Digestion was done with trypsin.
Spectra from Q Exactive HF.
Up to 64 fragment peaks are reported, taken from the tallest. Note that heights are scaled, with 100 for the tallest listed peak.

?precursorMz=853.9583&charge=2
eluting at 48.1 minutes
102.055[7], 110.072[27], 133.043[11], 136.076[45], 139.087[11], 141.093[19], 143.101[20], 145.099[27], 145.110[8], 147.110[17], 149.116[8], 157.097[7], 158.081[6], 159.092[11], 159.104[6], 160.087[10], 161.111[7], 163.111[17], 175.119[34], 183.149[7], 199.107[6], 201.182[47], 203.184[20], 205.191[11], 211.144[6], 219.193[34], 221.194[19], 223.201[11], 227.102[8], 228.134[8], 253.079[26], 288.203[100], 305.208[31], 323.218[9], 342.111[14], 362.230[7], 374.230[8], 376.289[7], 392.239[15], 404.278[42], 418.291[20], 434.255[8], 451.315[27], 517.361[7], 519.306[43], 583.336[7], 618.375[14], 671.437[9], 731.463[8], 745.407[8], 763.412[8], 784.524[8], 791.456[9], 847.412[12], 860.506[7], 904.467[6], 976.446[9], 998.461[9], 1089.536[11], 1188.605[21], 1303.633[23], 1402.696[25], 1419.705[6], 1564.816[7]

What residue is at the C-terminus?
R (arginine).

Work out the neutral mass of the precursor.
The value is 1705.902 Da, the product of (m/z − 1.00728) and 2.

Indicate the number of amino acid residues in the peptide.
12 residues in total.

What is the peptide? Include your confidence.
(+304.21)-VDVLENQAMDLR (high)

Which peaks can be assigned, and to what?
imm(E) = 102.06 | y1 = 175.12 | y2 = 288.20 | a1 = 376.29 | b1 = 404.28 | b2 = 519.31 | b3 = 618.38 | b4 = 731.46 | y7 = 847.41 | b5 = 860.51 | y8 = 976.45 | y9 = 1089.54 | y10 = 1188.61 | y11 = 1303.63 | b10-NH3 = 1402.70 | b10 = 1419.71

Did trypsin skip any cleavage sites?
None were missed.

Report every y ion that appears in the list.
y1, y2, y7, y8, y9, y10 and y11.

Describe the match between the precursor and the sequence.
By calculation the m/z is 853.9561, which means an error of +2.6 ppm.

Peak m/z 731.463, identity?
Peak at m/z 731.463, assigned b4: the first 4 residues (VDVL), charge 1+.